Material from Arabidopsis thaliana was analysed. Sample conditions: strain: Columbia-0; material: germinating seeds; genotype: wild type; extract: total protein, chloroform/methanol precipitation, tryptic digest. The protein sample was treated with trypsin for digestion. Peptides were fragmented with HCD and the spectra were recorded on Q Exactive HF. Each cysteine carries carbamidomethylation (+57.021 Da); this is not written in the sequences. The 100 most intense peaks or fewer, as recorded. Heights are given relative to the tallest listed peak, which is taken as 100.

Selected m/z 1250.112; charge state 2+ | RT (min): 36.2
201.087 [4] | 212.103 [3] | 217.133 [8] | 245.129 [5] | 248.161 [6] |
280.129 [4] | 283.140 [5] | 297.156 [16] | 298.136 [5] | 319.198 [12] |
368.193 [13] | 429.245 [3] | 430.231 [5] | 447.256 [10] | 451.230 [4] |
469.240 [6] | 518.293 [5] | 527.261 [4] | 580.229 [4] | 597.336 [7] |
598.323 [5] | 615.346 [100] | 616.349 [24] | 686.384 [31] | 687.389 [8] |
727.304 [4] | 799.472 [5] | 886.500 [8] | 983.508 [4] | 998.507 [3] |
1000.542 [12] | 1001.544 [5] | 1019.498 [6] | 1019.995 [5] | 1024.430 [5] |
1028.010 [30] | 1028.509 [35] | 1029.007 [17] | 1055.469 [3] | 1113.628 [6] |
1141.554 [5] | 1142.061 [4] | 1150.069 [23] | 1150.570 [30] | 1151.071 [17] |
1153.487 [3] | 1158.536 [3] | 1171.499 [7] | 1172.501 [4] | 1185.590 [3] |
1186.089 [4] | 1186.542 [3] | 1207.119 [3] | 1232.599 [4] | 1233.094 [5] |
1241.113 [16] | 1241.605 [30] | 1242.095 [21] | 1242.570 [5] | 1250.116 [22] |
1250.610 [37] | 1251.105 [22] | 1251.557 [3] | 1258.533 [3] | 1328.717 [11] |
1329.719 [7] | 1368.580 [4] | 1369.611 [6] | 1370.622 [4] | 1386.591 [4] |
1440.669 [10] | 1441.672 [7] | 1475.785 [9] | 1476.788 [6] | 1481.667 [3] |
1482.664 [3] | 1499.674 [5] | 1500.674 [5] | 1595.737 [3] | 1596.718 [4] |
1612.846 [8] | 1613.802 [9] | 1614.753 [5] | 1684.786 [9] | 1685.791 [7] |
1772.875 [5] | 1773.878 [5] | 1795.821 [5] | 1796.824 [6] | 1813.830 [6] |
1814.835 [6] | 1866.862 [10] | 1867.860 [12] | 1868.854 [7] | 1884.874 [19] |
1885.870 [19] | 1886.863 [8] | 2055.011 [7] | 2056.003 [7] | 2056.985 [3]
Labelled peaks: y2 at 248.161; y3 at 319.198; y4 at 447.256; y5 at 518.293; y6 at 615.346; y7 at 686.384; y8 at 799.472; y9 at 886.500; y10 at 1000.542; y11 at 1113.628; y13 at 1328.717; y14 at 1475.785; y15 at 1612.846; y16 at 1772.875; y19 at 2055.011; y19++ at 1028.010; y21++ at 1150.069; y22++ at 1185.590; b2 at 201.087; b3 at 298.136; b9 at 1024.430; b10 at 1171.499; b11 at 1258.533; b12 at 1386.591; b13 at 1499.674; b16 at 1813.830; b17 at 1884.874; y4-H2O at 429.245; y4-NH3 at 430.231; y6-H2O at 597.336; y6-NH3 at 598.323; y10-NH3 at 983.508; y19-NH3++ at 1019.498; y21-NH3++ at 1141.554; b3-H2O at 280.129; b10-H2O at 1153.487; b12-H2O at 1368.580; b13-H2O at 1481.667; b16-H2O at 1795.821; b17-H2O at 1866.862; prec-H2O++ at 1241.113; prec-NH3++ at 1241.605; prec++ at 1250.116; internal-PN at 212.103; internal-PF-CO at 217.133; internal-PF at 245.129; internal-PNA at 283.140; internal-PAQ at 297.156; internal-APAQ at 368.193; internal-PAQAT at 469.240; internal-PFPNA at 527.261; internal-PNACH at 580.229; y6 iso1 at 616.349; y7 iso1 at 687.389; y10 iso1 at 1001.544; y19-NH3++ iso1 at 1019.995; y19++ iso1 at 1028.509; y19++ iso2 at 1029.007; y21-NH3++ iso1 at 1142.061; y21++ iso1 at 1150.570; y21++ iso2 at 1151.071; b10 iso1 at 1172.501; y22++ iso1 at 1186.089; prec++ iso1 at 1250.610; prec++ iso2 at 1251.105; y13 iso1 at 1329.719; y14 iso1 at 1476.788; b13-H2O iso1 at 1482.664; b13 iso1 at 1500.674; y16 iso1 at 1773.878; b16-H2O iso1 at 1796.824; b16 iso1 at 1814.835; b17-H2O iso1 at 1867.860; b17-H2O iso2 at 1868.854; b17 iso1 at 1885.870; b17 iso2 at 1886.863; y19 iso1 at 2056.003
Suggested sequence: EAPFPNACHFSQINSLAPAQATK
Conf.: 99%
Competing matches: n/a
Modified residues: only the fixed ones
Molecular formula: C110H167N31O34S
Calculated mass: 2498.2012 Da
Backbone bonds with an ion: 19 of 22
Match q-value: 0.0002
Observed mass: 2498.209 Da
Stretches of unproven order: P5-A7, T22-K23